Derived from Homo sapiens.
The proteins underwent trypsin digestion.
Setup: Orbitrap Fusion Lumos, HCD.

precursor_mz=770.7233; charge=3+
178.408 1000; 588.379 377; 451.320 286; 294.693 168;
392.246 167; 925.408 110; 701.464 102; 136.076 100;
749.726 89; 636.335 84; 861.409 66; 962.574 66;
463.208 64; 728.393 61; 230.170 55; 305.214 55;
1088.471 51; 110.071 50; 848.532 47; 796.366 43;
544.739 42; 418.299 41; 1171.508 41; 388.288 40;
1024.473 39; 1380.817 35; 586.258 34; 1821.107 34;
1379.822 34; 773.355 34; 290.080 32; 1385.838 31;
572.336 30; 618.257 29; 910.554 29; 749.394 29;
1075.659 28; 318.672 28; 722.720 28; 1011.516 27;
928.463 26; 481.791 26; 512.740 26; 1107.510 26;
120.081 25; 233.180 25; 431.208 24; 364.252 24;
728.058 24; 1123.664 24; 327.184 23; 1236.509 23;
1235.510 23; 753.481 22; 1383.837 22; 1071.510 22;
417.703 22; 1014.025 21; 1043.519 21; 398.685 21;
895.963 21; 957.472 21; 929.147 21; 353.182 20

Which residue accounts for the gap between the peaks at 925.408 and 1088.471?
That is a gap of 163.063, so it matches tyrosine (Y) (residue mass 163.063).

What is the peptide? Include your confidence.
(+304.21)-SPM(+15.99)C(+57.02)EYM(+15.99)INFIHK(+304.21), very high

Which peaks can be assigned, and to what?
  588.379 y_2
  451.320 y_1
  294.693 y_2(2+)
  392.246 b_1
  925.408 b_5
  701.464 y_3
  136.076 Imm-Y
  636.335 b_3
  861.409 b_5-CH4SO
  962.574 y_5
  305.214 cleaved tag
  1088.471 b_6
  110.071 Imm-H
  848.532 y_4
  796.366 b_4
  1171.508 b_7-CH4SO
  1024.473 b_6-CH4SO
  290.080 C(+57.02)E internal
  572.336 b_3-CH4SO
  749.394 y_9-NH3(2+)
  1075.659 y_6
  481.791 y_5(2+)
  120.081 Imm-F
  364.252 a_1
  1236.509 b_7+i
  1235.510 b_7

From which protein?
Transcriptional enhancer factor TEF-1 (TEAD1, P28347), residues 356 to 368 (not unique: other genes encoding it, 1).